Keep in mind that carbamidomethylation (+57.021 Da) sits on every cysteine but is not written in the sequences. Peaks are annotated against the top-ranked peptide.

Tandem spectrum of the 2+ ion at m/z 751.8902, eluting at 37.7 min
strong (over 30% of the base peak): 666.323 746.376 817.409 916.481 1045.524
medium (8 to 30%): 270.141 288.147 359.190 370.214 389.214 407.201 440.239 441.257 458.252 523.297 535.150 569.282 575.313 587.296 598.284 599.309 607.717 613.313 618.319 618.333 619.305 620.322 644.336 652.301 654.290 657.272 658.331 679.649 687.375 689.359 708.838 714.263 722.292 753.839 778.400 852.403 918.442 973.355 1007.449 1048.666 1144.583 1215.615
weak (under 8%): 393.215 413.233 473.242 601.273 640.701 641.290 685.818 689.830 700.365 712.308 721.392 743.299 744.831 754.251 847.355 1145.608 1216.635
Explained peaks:
- y5, 618.319
- y6, 689.359
- y7, 746.376
- y8, 817.409
- y9, 916.481
- y10, 1045.524
- y11, 1144.583
- y12, 1215.615
- b3, 288.147
- b4, 359.190
- b5, 458.252
- b6, 587.296
- y12-H2O²⁺, 599.309
- b3-H2O, 270.141
- b5-H2O, 440.239
- b6-H2O, 569.282
Plausible peptides:
#1 TSVAVEVAGAPSWTK: very high
Modified residues: none; Molecular formula: C67H107N17O22; Residues the ladder does not order: T1-V3, P11-K15

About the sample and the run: Experimental condition: organism: Macaca fascicularis; material: sperm. The protease here was trypsin. Instrument: timsTOF Pro.